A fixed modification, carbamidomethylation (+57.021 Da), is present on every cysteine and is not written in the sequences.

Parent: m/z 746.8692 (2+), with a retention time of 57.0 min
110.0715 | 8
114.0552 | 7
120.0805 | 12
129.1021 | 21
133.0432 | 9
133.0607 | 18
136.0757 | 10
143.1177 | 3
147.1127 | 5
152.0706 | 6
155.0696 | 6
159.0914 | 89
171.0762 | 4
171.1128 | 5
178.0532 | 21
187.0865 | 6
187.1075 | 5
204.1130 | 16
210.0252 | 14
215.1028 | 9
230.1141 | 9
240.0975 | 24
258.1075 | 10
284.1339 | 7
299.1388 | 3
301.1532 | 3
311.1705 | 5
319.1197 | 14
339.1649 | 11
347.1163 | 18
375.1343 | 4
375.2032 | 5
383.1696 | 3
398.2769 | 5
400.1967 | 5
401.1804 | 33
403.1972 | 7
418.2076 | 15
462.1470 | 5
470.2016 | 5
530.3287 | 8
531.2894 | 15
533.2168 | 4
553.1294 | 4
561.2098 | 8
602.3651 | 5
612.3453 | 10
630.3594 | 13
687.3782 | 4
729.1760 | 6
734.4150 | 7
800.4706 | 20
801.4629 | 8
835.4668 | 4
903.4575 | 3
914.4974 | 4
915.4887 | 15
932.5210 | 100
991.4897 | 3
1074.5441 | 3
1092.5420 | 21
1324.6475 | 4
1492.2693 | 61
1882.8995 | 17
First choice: VDWCPTGFKVGIN (confidence 99%)
Elemental formula: C68H101N17O19S | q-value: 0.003 | Stretches of unproven order: V1-D2, G7-F8, K9-I12
Ion assignments: 133.06 y1; 530.33 y5; 734.42 y7; 835.47 y8; 932.52 y9; 1092.54 y10; 215.10 b2; 401.18 b3; 561.21 b4; 914.50 y9-H2O; 915.49 y9-NH3; 1074.54 y10-H2O; 383.17 b3-H2O; 187.11 a2; 533.22 a4; 143.12 GI-CO internal; 171.11 GI internal; 319.12 WC-CO internal; 347.12 WC internal; 398.28 KVGI internal; 403.20 PTGF internal; 462.15 DWC internal; 531.29 PTGFK internal; 630.36 PTGFKV internal; 120.08 immonium F; 133.04 immonium C(cam); 159.09 immonium W

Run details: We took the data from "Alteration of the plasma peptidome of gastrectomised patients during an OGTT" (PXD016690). Sample source (organism): Homo sapiens. Plasma (50 µL) precipitated with 80% acetonitrile (with bovine insulin internal standard), supernatant dried under nitrogen, Oasis HLB PRiME SPE cleanup, reconstituted in 0.1% formic acid; LC-MS on Q Exactive Plus. Sample details: material: blood plasma; extract: acetonitrile precipitation and HLB solid-phase extraction (peptides). Protease: none.